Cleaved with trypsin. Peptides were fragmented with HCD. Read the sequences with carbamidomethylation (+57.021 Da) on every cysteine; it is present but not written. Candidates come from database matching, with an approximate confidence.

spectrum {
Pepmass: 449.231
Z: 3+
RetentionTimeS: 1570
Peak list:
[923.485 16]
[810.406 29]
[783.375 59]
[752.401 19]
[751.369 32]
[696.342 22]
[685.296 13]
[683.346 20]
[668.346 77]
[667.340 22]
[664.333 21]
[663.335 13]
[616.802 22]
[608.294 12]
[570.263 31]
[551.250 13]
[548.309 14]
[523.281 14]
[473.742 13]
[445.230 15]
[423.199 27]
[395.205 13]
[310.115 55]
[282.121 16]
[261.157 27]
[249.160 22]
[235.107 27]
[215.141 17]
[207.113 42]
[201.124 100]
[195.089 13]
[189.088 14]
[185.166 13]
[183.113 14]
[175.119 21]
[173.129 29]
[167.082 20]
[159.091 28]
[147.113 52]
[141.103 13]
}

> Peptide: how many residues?
Residue count: 12.

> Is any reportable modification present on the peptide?
Yes (deamidation on N2).

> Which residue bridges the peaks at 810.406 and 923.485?
The gap is 113.079, which matches leucine or isoleucine (L/I), residue mass 113.084.

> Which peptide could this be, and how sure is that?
{"LN[Deamidated]GHIFDVSTNK": "high, 95%"}

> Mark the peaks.
147.113: y1, 201.124: a2, 261.157: y2, 310.115: N[Deamidated]GH internal, 395.205: a4, 423.199: b4, 548.309: y5, 608.294: y11-NH3++, 616.802: y11++, 663.335: y6, 683.346: b6, 810.406: y7, 923.485: y8

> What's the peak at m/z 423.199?
The peak at m/z 423.199 is assigned to b4, which represents the first 4 residues (LNGH), charge 1+.

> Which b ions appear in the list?
b4 and b6.